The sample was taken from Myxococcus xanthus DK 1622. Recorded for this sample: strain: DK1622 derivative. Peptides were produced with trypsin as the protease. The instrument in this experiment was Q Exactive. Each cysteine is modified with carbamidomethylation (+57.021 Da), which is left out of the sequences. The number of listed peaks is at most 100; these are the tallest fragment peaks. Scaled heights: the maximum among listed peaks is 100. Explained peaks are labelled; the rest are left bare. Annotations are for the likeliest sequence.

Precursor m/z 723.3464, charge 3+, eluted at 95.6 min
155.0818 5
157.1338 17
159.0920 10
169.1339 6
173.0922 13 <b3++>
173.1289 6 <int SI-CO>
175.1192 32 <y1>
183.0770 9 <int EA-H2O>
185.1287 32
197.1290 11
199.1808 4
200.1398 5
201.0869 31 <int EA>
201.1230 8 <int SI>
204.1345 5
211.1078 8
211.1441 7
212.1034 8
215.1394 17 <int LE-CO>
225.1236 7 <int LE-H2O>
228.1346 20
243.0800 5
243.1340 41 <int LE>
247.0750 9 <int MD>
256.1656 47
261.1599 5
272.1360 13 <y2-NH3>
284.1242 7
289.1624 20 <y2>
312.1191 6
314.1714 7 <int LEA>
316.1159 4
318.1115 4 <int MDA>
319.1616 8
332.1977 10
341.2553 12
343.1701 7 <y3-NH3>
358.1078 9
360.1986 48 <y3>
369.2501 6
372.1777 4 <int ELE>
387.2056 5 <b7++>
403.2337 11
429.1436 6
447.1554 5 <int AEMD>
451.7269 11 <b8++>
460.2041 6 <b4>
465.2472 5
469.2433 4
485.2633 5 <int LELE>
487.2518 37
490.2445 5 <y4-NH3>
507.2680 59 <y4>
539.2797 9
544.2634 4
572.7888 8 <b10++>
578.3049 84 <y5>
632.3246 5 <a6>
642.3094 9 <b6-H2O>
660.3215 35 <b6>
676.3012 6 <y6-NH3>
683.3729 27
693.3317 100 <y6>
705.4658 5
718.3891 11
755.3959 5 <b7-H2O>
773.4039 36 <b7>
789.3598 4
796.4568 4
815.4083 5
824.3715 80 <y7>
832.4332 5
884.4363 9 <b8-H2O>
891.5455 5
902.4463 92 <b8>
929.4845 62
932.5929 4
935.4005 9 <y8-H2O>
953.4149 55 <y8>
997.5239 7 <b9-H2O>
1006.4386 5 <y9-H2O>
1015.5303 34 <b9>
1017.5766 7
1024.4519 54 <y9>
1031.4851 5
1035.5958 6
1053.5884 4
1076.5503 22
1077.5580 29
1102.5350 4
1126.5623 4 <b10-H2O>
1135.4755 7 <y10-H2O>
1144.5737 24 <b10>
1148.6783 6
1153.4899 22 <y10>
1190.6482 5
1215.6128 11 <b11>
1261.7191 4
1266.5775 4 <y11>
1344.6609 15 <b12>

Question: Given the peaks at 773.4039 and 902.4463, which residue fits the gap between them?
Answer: Between the peaks lies a gap of 129.0424, matching glutamate (E), for which the residue mass is 129.0426.

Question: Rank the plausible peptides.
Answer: {"KTN(deam)DSILELEAEMDAFANR": 0.95}

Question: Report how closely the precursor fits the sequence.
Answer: theoretical_mz=723.3440; error=+3.3 ppm.

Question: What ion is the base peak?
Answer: m/z 693.3317, ion y6, the last 6 residues (DAFANR), charge 1+.

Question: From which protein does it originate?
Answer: Tetratricopeptide repeat protein (MXAN_2541, Q1D9B3), residues 523 to 541.

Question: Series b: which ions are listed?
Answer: b3, b4, b6, b7, b8, b9, b10, b11 and b12.